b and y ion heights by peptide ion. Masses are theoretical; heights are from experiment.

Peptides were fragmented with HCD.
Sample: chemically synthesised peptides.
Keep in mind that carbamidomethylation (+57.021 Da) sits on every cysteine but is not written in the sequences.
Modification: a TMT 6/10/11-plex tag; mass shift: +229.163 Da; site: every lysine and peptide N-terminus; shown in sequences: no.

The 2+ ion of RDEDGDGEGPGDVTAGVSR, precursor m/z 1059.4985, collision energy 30
m/z=917.42; intensity=999; annotation=b6
m/z=1201.58; intensity=989; annotation=y13
m/z=745.37; intensity=949; annotation=b4
m/z=1373.63; intensity=689; annotation=y15
m/z=689.39; intensity=599; annotation=y7
m/z=1429.60; intensity=300; annotation=b12
m/z=1015.52; intensity=280; annotation=y11
m/z=1103.48; intensity=200; annotation=b8
m/z=501.30; intensity=180; annotation=b2
m/z=175.12; intensity=90; annotation=y1
m/z=386.27; intensity=90; annotation=b1
m/z=630.34; intensity=60; annotation=b3
m/z=972.44; intensity=60; annotation=b18++
m/z=1488.66; intensity=50; annotation=y16
m/z=1617.70; intensity=50; annotation=y17
m/z=418.24; intensity=40; annotation=y4
m/z=958.50; intensity=40; annotation=y10
m/z=928.93; intensity=30; annotation=b17++
m/z=262.15; intensity=20; annotation=y2
m/z=489.28; intensity=20; annotation=y5
m/z=590.33; intensity=20; annotation=y6
m/z=802.39; intensity=20; annotation=b5

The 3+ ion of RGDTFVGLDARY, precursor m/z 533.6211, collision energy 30
m/z=595.82; intensity=999; annotation=b9++
m/z=409.22; intensity=629; annotation=y3
m/z=279.66; intensity=480; annotation=b3++
m/z=694.35; intensity=200; annotation=y6
m/z=453.26; intensity=150; annotation=b6++
m/z=403.72; intensity=120; annotation=b5++
m/z=481.77; intensity=90; annotation=b7++
m/z=1041.54; intensity=70; annotation=y9
m/z=524.25; intensity=60; annotation=y4
m/z=538.31; intensity=60; annotation=b8++
m/z=330.19; intensity=50; annotation=b4++
m/z=793.42; intensity=50; annotation=y7
m/z=806.44; intensity=40; annotation=b5
m/z=631.34; intensity=30; annotation=b10++
m/z=637.33; intensity=30; annotation=y5
m/z=182.08; intensity=20; annotation=y1
m/z=558.32; intensity=10; annotation=b3
m/z=940.49; intensity=10; annotation=y8
m/z=962.53; intensity=10; annotation=b7

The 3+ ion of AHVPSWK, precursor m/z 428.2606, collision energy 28
m/z=438.27; intensity=999; annotation=b2
m/z=537.33; intensity=559; annotation=b3
m/z=373.72; intensity=539; annotation=y4++
m/z=562.36; intensity=340; annotation=y2
m/z=649.39; intensity=340; annotation=y3
m/z=376.28; intensity=290; annotation=y1
m/z=746.44; intensity=200; annotation=y4
m/z=301.21; intensity=120; annotation=b1
m/z=219.64; intensity=110; annotation=b2++
m/z=269.17; intensity=50; annotation=b3++
m/z=361.21; intensity=40; annotation=b5++
m/z=423.26; intensity=30; annotation=y5++
m/z=317.70; intensity=20; annotation=b4++
m/z=281.68; intensity=10; annotation=y2++

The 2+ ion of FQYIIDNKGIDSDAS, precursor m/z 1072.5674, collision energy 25
m/z=883.50; intensity=999; annotation=b11++
m/z=984.53; intensity=949; annotation=b13++
m/z=1009.56; intensity=460; annotation=b6
m/z=1135.58; intensity=380; annotation=y9
m/z=1020.05; intensity=330; annotation=b14++
m/z=740.93; intensity=180; annotation=b8++
m/z=825.98; intensity=180; annotation=b10++
m/z=781.44; intensity=130; annotation=b4
m/z=894.53; intensity=110; annotation=b5
m/z=377.24; intensity=100; annotation=b1
m/z=505.30; intensity=100; annotation=b2
m/z=668.36; intensity=90; annotation=b3
m/z=1250.61; intensity=70; annotation=y10
m/z=927.01; intensity=60; annotation=b12++
m/z=1363.69; intensity=50; annotation=y11
m/z=769.44; intensity=40; annotation=b9++
m/z=1021.54; intensity=40; annotation=y8
m/z=664.28; intensity=20; annotation=y7
m/z=1123.60; intensity=20; annotation=b7
m/z=1476.77; intensity=10; annotation=y12

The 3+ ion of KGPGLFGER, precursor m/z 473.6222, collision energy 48
m/z=175.12; intensity=999; annotation=y1
m/z=399.77; intensity=569; annotation=b4++
m/z=322.73; intensity=240; annotation=b2++
m/z=456.31; intensity=160; annotation=b5++
m/z=832.43; intensity=120; annotation=y8
m/z=294.22; intensity=110; annotation=b1++
m/z=361.18; intensity=110; annotation=y3
m/z=508.25; intensity=100; annotation=y4
m/z=678.36; intensity=50; annotation=y6
m/z=775.41; intensity=50; annotation=y7
m/z=304.16; intensity=40; annotation=y2
m/z=371.25; intensity=40; annotation=b3++
m/z=529.84; intensity=30; annotation=b6++
m/z=587.43; intensity=30; annotation=b1
m/z=621.34; intensity=30; annotation=y5
m/z=181.10; intensity=20; annotation=y3++
m/z=558.35; intensity=20; annotation=b7++
m/z=798.52; intensity=20; annotation=b4
m/z=622.87; intensity=10; annotation=b8++

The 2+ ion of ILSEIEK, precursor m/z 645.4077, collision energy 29
m/z=947.56; intensity=999; annotation=y6
m/z=343.25; intensity=609; annotation=b1
m/z=834.48; intensity=549; annotation=y5
m/z=456.34; intensity=470; annotation=b2
m/z=672.41; intensity=340; annotation=b4
m/z=914.54; intensity=330; annotation=b6
m/z=376.28; intensity=320; annotation=y1
m/z=618.40; intensity=290; annotation=y3
m/z=505.32; intensity=210; annotation=y2
m/z=785.50; intensity=190; annotation=b5
m/z=543.37; intensity=150; annotation=b3
m/z=747.45; intensity=150; annotation=y4

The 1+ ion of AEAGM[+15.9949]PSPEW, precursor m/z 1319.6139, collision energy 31
m/z=558.31; intensity=999; annotation=b4
m/z=705.34; intensity=986; annotation=b5
m/z=431.19; intensity=546; annotation=y3
m/z=430.25; intensity=533; annotation=b2
m/z=501.29; intensity=533; annotation=b3
m/z=889.43; intensity=386; annotation=b7
m/z=615.28; intensity=306; annotation=y5
m/z=301.21; intensity=186; annotation=b1
m/z=1115.52; intensity=146; annotation=b9
m/z=518.22; intensity=67; annotation=y4
m/z=802.40; intensity=67; annotation=b6

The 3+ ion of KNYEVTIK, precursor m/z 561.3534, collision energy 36
m/z=497.29; intensity=999; annotation=b4++
m/z=590.41; intensity=649; annotation=y3
m/z=597.35; intensity=569; annotation=b6++
m/z=376.28; intensity=539; annotation=y1
m/z=546.83; intensity=509; annotation=b5++
m/z=689.48; intensity=400; annotation=y4
m/z=489.36; intensity=240; annotation=y2
m/z=818.52; intensity=200; annotation=y5
m/z=432.77; intensity=190; annotation=b3++
m/z=993.58; intensity=180; annotation=b4
m/z=351.24; intensity=170; annotation=b2++
m/z=653.89; intensity=140; annotation=b7++
m/z=1095.62; intensity=140; annotation=y7
m/z=1193.69; intensity=130; annotation=b6
m/z=1092.65; intensity=110; annotation=b5
m/z=294.22; intensity=80; annotation=b1++
m/z=587.43; intensity=70; annotation=b1
m/z=981.58; intensity=70; annotation=y6
m/z=1306.78; intensity=60; annotation=b7
m/z=864.53; intensity=50; annotation=b3

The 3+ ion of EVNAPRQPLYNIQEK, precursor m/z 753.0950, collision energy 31
m/z=633.38; intensity=999; annotation=y3
m/z=448.76; intensity=959; annotation=b6++
m/z=643.36; intensity=959; annotation=b4
m/z=950.04; intensity=919; annotation=y14++
m/z=376.28; intensity=879; annotation=y1
m/z=359.21; intensity=719; annotation=b1
m/z=756.41; intensity=719; annotation=b11++
m/z=941.50; intensity=719; annotation=b14++
m/z=505.32; intensity=639; annotation=y2
m/z=860.50; intensity=639; annotation=y5
m/z=900.50; intensity=639; annotation=y13++
m/z=1233.70; intensity=599; annotation=y8
m/z=512.79; intensity=559; annotation=b7++
m/z=1023.57; intensity=519; annotation=y6
m/z=699.39; intensity=480; annotation=b10++
m/z=807.96; intensity=480; annotation=y11++
m/z=812.95; intensity=440; annotation=b12++
m/z=617.86; intensity=400; annotation=b9++
m/z=746.46; intensity=400; annotation=y4
m/z=843.48; intensity=400; annotation=y12++
m/z=876.98; intensity=400; annotation=b13++
m/z=1234.71; intensity=400; annotation=b9
m/z=572.32; intensity=360; annotation=b3
m/z=458.28; intensity=320; annotation=b2
m/z=1024.57; intensity=280; annotation=b7
m/z=617.36; intensity=240; annotation=y8++
m/z=1361.76; intensity=160; annotation=y9
m/z=896.52; intensity=120; annotation=b6
m/z=1136.65; intensity=120; annotation=y7
m/z=561.32; intensity=80; annotation=b8++
m/z=1397.77; intensity=80; annotation=b10
m/z=1511.82; intensity=80; annotation=b11
m/z=317.19; intensity=40; annotation=y3++
m/z=740.41; intensity=40; annotation=b5
m/z=759.44; intensity=40; annotation=y10++
m/z=1624.90; intensity=40; annotation=b12

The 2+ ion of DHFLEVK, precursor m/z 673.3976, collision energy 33
m/z=345.20; intensity=999; annotation=b1
m/z=376.28; intensity=749; annotation=y1
m/z=475.34; intensity=549; annotation=y2
m/z=482.26; intensity=509; annotation=b2
m/z=717.47; intensity=500; annotation=y4
m/z=629.32; intensity=470; annotation=b3
m/z=604.39; intensity=370; annotation=y3
m/z=871.45; intensity=370; annotation=b5
m/z=864.54; intensity=350; annotation=y5
m/z=742.41; intensity=260; annotation=b4
m/z=1001.60; intensity=260; annotation=y6
m/z=970.52; intensity=150; annotation=b6
m/z=501.30; intensity=70; annotation=y6++

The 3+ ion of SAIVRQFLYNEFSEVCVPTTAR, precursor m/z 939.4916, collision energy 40
m/z=175.12; intensity=999; annotation=y1
m/z=545.30; intensity=709; annotation=y5
m/z=957.50; intensity=529; annotation=b14++
m/z=501.32; intensity=519; annotation=b3
m/z=775.93; intensity=509; annotation=b11++
m/z=1119.55; intensity=480; annotation=y10
m/z=903.47; intensity=390; annotation=y8
m/z=804.40; intensity=380; annotation=y7
m/z=711.41; intensity=370; annotation=b10++
m/z=388.24; intensity=290; annotation=b2
m/z=849.46; intensity=270; annotation=b12++
m/z=1266.61; intensity=260; annotation=y11
m/z=600.39; intensity=240; annotation=b4
m/z=892.98; intensity=240; annotation=b13++
m/z=317.20; intensity=200; annotation=b1
m/z=654.39; intensity=200; annotation=b9++
m/z=572.86; intensity=180; annotation=b8++
m/z=1032.51; intensity=180; annotation=y9
m/z=1007.04; intensity=150; annotation=b15++
m/z=644.37; intensity=140; annotation=y6
m/z=516.31; intensity=110; annotation=b7++
m/z=1321.68; intensity=110; annotation=b21++
m/z=246.16; intensity=100; annotation=y2
m/z=1031.62; intensity=100; annotation=b7
m/z=347.20; intensity=90; annotation=y3
m/z=378.75; intensity=80; annotation=b5++